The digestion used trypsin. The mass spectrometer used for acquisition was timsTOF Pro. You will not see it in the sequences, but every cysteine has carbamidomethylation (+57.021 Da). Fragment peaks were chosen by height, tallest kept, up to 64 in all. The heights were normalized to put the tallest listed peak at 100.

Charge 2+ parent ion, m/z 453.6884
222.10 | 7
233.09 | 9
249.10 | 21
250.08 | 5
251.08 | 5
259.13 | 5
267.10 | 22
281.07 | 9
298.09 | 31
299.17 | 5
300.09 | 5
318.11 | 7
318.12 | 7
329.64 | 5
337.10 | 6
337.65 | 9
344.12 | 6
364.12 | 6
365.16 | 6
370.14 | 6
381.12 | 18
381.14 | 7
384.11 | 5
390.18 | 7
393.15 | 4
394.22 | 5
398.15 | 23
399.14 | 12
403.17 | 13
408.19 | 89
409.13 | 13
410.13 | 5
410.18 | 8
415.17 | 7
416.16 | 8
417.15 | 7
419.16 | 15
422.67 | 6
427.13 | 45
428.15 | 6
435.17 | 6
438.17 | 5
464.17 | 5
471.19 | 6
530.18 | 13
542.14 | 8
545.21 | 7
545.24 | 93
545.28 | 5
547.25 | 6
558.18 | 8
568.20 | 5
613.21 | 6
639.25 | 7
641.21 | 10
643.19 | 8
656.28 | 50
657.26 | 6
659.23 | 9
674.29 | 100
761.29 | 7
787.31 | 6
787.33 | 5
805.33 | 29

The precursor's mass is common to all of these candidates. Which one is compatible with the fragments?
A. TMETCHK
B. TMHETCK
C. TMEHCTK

Answer: C

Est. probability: 0.98
Fragment assignments: b2 at 233.09 | int(EH-H2O) at 249.10 | int(EH) at 267.10 | int(HC) at 298.09 | y5^2 at 337.65 | b3-H2O at 344.12 | y3-H2O at 390.18 | int(MEH) at 398.15 | y6^2 at 403.17 | y3 at 408.19 | int(EHC) at 427.13 | y4 at 545.24 | int(MEHC) at 558.18 | b5-H2O at 641.21 | y5-H2O at 656.28 | y5-NH3 at 657.26 | b5 at 659.23 | y5 at 674.29 | y6-H2O at 787.33 | y6 at 805.33